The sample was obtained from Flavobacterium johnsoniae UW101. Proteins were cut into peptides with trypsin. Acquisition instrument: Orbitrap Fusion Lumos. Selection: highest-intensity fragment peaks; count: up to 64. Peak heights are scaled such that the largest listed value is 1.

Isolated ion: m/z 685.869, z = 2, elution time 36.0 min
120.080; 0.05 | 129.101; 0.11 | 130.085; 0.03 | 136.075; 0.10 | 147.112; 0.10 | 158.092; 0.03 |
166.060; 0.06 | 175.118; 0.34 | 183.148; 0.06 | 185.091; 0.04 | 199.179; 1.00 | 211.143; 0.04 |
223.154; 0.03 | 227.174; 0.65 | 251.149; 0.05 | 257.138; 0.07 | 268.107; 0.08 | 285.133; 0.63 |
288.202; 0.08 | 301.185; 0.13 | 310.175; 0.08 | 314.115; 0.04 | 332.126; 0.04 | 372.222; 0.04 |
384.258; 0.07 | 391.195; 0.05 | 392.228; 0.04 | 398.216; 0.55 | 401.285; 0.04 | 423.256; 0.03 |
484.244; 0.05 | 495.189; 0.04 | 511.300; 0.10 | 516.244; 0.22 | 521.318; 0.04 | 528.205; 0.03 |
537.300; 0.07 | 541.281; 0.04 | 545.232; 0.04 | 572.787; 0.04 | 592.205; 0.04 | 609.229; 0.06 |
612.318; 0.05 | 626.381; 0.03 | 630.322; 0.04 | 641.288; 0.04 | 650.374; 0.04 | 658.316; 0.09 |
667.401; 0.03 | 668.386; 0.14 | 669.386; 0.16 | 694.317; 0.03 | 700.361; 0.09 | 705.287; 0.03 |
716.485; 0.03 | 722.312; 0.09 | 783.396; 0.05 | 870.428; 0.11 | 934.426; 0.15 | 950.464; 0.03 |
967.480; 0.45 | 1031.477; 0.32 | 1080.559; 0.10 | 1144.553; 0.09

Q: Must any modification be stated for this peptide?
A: Yes. To report: oxidation on M6.

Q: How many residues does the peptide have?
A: Residues: 11.

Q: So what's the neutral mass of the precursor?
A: Result 1369.723 Da; calc: (m/z − 1.00728) × 2.

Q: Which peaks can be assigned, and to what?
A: 147.112 = y_1 +K, 310.175 = y_2 +Y, 423.256 = y_3 +L, 537.300 = y_4 +N, 700.361 = y_5 +Y, 934.426 = y_7 +SM[+15.9949], 1031.477 = y_8 +P, 516.244 = y_8++, 1144.553 = y_9 +L, 572.787 = y_9++, 227.174 = b_2 +LI, 129.101 = y_1-H2O, 130.085 = y_1-NH3, 783.396 = y_6-CH4SO, 870.428 = y_7-CH4SO, 967.480 = y_8-CH4SO, 484.244 = y_8-CH4SO++, 1080.559 = y_9-CH4SO, 199.179 = a_2, 314.115 = PSM[+15.9949]-H2O internal, 332.126 = PSM[+15.9949] internal, 391.195 = YNL internal, 495.189 = PSM[+15.9949]Y internal, 609.229 = PSM[+15.9949]YN internal, 722.312 = PSM[+15.9949]YNL internal, 136.075 = Y immonium

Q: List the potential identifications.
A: LILPSM[+15.9949]YNLYK
Chance of being right: 99%

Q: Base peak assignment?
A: The ion a_2 gives the peak at m/z 199.179; it corresponds to the first 2 residues (LI), charge 1+, minus CO.

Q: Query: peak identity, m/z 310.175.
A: Ion y_2 is the peak at m/z 310.175: the last 2 residues (YK), charge 1+.